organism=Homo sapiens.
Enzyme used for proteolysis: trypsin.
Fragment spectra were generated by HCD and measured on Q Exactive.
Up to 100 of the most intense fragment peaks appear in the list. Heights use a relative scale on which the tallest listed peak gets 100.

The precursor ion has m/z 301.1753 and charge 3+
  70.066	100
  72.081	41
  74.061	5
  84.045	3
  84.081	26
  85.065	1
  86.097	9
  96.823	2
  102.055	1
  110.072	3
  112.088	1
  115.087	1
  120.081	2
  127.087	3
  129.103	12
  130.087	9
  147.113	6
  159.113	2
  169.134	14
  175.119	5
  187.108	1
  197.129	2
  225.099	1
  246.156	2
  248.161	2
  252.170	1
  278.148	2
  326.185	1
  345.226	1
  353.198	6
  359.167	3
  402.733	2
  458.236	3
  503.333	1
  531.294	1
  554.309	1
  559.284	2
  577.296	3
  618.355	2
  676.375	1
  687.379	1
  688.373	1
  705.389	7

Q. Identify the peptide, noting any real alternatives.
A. PVSDRVTK
How sure: high

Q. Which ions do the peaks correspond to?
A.
147.113: y1
74.061: y1 2+
248.161: y2
503.333: y4
252.170: y4 2+
618.355: y5
705.389: y6
353.198: y6 2+
402.733: y7 2+
197.129: b2
278.148: b5 2+
129.103: y1-H2O
130.087: y1-NH3
687.379: y6-H2O
688.373: y6-NH3
169.134: a2
159.113: internal VS-CO
187.108: internal VS
359.167: internal SDR
458.236: internal VSDR
70.066: P immonium
72.081: V immonium
84.081: K-NH3 immonium
112.088: R-NH3 immonium

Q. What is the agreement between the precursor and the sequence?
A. Theory gives m/z 301.1749; the error is then +1.3 ppm.

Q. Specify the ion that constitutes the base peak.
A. m/z 70.066, ion P immonium, the immonium ion of proline.

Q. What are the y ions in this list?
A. y1, y2, y4, y5, y6 and y7.

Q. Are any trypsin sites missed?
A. The sequence shows 1: after R5.